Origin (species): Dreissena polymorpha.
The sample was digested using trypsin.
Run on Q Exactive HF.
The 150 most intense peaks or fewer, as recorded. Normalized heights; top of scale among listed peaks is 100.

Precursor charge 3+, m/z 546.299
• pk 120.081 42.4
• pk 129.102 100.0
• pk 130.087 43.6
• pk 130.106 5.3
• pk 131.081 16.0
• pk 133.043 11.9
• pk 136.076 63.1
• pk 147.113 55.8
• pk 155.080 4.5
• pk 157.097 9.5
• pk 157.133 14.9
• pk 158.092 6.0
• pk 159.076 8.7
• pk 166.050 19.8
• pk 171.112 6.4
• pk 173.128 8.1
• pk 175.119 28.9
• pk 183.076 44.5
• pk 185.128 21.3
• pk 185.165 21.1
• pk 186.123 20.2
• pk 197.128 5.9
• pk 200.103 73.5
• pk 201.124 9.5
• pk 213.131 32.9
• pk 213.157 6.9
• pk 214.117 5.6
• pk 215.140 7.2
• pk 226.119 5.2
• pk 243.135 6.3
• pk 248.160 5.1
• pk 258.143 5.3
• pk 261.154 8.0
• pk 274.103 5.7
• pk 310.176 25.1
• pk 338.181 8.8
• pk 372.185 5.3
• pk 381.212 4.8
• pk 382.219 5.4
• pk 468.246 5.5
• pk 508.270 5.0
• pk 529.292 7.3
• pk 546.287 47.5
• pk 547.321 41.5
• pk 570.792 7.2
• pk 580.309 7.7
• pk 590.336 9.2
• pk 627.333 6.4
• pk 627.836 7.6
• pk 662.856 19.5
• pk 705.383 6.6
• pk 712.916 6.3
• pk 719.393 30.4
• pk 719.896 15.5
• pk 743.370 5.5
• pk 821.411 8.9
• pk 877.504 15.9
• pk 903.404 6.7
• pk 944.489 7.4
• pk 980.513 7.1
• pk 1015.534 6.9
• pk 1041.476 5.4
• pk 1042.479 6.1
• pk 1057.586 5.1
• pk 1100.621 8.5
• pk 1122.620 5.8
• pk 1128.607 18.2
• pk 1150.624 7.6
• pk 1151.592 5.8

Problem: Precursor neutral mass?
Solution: 1635.875 Da, which is the difference m/z − 1.00728 multiplied by 3.

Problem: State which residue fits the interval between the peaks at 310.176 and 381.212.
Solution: That is a gap of 71.036, so it matches alanine (A) (residue mass 71.037).

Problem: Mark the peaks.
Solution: 129.102 = y1-H2O, 200.103 = b2, 136.076 = Y immonium, 147.113 = y1, 183.076 = b2-NH3, 130.087 = y1-NH3, 719.393 = y12++, 310.176 = y2, 662.856 = y11++, 1128.607 = b10, 719.896 = y12++ isotope, 821.411 = y7, 1100.621 = a10, 627.836 = y10++ isotope, 570.792 = y9++, 627.333 = y10++, 130.106 = y1-H2O isotope, 381.212 = y3

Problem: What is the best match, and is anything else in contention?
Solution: AQLALYRPTNQAYK (99%)

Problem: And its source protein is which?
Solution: Uncharacterized protein (DPMN_003951, A0A9D4MQB8), residues 16 to 29.

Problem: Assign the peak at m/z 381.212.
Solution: Assignment for m/z 381.212: y3, i.e. the last 3 residues (AYK), charge 1+.

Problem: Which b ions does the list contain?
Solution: b2 and b10.

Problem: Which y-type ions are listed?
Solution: y1, y2, y3, y7, y9, y10, y11 and y12.